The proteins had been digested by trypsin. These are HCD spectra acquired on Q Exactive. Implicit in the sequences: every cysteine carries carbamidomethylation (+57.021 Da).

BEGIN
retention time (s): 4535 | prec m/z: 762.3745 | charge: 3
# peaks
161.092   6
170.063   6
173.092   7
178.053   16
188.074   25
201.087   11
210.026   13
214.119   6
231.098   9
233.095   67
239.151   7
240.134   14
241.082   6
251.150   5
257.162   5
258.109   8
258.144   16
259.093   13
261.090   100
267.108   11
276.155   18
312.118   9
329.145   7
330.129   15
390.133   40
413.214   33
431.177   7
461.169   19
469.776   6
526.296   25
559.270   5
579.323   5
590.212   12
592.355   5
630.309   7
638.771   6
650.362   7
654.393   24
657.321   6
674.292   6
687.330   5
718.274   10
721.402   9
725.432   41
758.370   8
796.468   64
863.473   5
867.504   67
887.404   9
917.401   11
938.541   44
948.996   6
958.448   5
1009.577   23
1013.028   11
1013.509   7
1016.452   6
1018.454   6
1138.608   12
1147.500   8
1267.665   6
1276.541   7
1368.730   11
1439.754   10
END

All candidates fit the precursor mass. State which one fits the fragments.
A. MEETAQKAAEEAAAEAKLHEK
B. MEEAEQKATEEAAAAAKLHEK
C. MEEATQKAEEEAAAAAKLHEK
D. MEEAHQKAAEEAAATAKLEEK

B = MEEAEQKATEEAAAAAKLHEK.

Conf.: 99%
Fragment ions: [(173.092, "int. AT"), (201.087, "int. EA"), (214.119, "int. AAA"), (231.098, "int. TE"), (233.095, "a2"), (241.082, "int. EE-H2O"), (251.150, "int. LH"), (257.162, "int. QK"), (258.109, "int. EQ"), (258.144, "y2-H2O"), (259.093, "int. EE"), (261.090, "b2"), (267.108, "int. HE"), (276.155, "y2"), (312.118, "int. EEA-H2O"), (329.145, "int. AEQ"), (330.129, "int. EEA"), (390.133, "b3"), (413.214, "y3"), (431.177, "int. ATEE"), (461.169, "b4"), (469.776, "y9^2"), (526.296, "y4"), (590.212, "b5"), (638.771, "b11^2"), (654.393, "y5"), (674.292, "b12^2"), (718.274, "b6"), (725.432, "y6"), (796.468, "y7"), (867.504, "y8"), (917.401, "b8"), (938.541, "y9"), (1009.577, "y10"), (1013.028, "y19^2"), (1018.454, "b9"), (1138.608, "y11"), (1147.500, "b10"), (1267.665, "y12"), (1276.541, "b11"), (1439.754, "y14")]